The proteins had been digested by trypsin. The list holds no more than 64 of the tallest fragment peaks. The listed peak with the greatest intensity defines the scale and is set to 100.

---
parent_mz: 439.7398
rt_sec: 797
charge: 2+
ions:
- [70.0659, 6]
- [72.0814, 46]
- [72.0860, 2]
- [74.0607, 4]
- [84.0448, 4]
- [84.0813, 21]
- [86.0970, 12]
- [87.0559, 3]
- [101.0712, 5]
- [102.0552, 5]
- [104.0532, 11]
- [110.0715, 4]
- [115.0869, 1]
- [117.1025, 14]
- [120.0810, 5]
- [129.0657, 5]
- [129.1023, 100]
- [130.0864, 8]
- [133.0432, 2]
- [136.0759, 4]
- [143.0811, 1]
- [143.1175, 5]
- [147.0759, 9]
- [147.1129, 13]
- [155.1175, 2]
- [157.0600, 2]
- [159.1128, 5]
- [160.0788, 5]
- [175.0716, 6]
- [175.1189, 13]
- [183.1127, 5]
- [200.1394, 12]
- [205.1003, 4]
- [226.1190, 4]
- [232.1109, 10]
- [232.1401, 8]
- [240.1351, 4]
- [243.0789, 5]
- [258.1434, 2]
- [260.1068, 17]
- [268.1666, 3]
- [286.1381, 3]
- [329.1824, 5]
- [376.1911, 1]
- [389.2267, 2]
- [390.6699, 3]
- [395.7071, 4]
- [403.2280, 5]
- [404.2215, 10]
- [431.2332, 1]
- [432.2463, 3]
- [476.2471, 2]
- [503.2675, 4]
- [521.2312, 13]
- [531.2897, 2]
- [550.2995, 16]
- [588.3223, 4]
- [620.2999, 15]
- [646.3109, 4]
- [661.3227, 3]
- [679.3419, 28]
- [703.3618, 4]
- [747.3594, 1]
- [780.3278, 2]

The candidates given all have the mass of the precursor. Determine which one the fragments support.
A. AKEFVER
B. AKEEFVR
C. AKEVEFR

Answer A: AKEFVER.

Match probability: 95%
Fragment matches: 72.0814 is imm V | 84.0448 is imm E-H2O | 84.0813 is imm K-NH3 | 102.0552 is imm E | 120.0810 is imm F | 175.1189 is y1 | 183.1127 is b2-NH3 | 200.1394 is b2 | 329.1824 is b3 | 395.7071 is y6-NH3(2+) | 403.2280 is y3 | 404.2215 is y6(2+) | 476.2471 is b4 | 550.2995 is y4 | 679.3419 is y5